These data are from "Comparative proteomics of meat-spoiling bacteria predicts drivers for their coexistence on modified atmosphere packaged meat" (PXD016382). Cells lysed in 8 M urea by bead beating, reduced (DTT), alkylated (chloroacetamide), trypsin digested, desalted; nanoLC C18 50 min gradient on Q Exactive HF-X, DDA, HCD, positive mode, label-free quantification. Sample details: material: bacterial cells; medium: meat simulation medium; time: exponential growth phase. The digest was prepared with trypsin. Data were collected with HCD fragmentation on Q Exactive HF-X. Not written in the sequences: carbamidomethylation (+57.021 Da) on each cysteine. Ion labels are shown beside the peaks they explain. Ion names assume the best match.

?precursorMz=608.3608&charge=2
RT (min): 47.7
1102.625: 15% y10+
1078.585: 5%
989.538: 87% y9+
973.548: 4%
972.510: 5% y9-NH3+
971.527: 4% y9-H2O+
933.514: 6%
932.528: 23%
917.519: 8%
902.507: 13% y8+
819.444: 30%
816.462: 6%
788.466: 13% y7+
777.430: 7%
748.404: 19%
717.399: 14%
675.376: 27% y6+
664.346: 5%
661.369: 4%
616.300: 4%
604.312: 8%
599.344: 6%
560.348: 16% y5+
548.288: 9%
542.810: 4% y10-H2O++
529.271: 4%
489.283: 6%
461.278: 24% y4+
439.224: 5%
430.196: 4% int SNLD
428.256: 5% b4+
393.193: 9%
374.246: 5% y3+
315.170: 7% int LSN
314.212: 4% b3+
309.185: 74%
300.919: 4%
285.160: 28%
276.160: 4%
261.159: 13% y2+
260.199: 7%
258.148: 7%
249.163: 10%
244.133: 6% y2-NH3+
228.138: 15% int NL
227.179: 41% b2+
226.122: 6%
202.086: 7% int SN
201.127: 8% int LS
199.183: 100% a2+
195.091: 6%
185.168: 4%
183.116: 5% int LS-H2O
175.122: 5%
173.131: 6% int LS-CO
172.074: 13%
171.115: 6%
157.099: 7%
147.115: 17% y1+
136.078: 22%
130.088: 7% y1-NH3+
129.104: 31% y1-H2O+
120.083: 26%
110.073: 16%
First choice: ILSNLDVSLNK (prob. 0.99)
PTMs: none | Formula: C53H94N14O18 | Share of listed intensity explained: 53% | Bond coverage: 10 of 10 | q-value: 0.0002 | Residues the ladder does not order: none
Further peaks fit a co-eluting peptide: NGLLASLNSTAR [z=2] - b2+ 172.074, y1+ 175.122, b3+ 285.160, y5+ 548.288, y6+ 661.369, y7+ 748.404, y8+ 819.444, y9+ 932.528